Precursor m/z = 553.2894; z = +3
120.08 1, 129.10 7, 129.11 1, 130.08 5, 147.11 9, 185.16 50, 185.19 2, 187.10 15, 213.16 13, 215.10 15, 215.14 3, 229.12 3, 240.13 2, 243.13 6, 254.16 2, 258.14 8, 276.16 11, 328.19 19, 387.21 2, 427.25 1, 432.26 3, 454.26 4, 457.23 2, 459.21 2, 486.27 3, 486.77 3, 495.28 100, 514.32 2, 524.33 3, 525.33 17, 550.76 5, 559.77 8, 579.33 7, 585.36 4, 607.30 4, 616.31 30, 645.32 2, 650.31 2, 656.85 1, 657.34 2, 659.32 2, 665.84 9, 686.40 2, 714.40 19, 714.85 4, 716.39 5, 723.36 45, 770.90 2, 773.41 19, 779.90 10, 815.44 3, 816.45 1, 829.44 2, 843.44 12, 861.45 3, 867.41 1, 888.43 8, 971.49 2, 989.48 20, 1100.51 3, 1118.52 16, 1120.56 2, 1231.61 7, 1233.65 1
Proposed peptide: VIDVLETDGHFREK
Confidence in the match: very high, 99%
Mods: none
Theoretical neutral mass: 1656.8471 Da
Matched intensity: 49%
Bonds covered: 12 of 13
Observed mass: 1656.846 Da
Interpreted peaks:
120.08 1 unassigned, 129.10 7 unassigned, 129.11 1 unassigned, 130.08 5 unassigned, 147.11 9 unassigned, 185.16 50 unassigned, 185.19 2 unassigned, 187.10 15 unassigned, 213.16 13 b2, 215.10 15 int DV, 215.14 3 unassigned, 229.12 3 int ID, 240.13 2 unassigned, 243.13 6 int LE, 254.16 2 unassigned, 258.14 8 y2-H2O, 276.16 11 y2, 328.19 19 b3, 387.21 2 y6++, 427.25 1 b4, 432.26 3 y3, 454.26 4 unassigned, 457.23 2 int DVLE, 459.21 2 int LETD, 486.27 3 unassigned, 486.77 3 unassigned, 495.28 100 unassigned, 514.32 2 unassigned, 524.33 3 unassigned, 525.33 17 unassigned, 550.76 5 y9-H2O++, 559.77 8 y9++, 579.33 7 y4, 585.36 4 unassigned, 607.30 4 y10-H2O++, 616.31 30 y10++, 645.32 2 unassigned, 650.31 2 unassigned, 656.85 1 unassigned, 657.34 2 unassigned, 659.32 2 unassigned, 665.84 9 y11++, 686.40 2 unassigned, 714.40 19 unassigned, 714.85 4 unassigned, 716.39 5 y5, 723.36 45 y12++, 770.90 2 unassigned, 773.41 19 y6, 779.90 10 y13++, 815.44 3 unassigned, 816.45 1 unassigned, 829.44 2 precursor++, 843.44 12 unassigned, 861.45 3 unassigned, 867.41 1 unassigned, 888.43 8 y7, 971.49 2 unassigned, 989.48 20 y8, 1100.51 3 y9-H2O, 1118.52 16 y9, 1120.56 2 unassigned, 1231.61 7 y10, 1233.65 1 unassigned

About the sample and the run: Sample: Homo sapiens. Sample conditions: material: breast milk. Peptide fragmentation: HCD.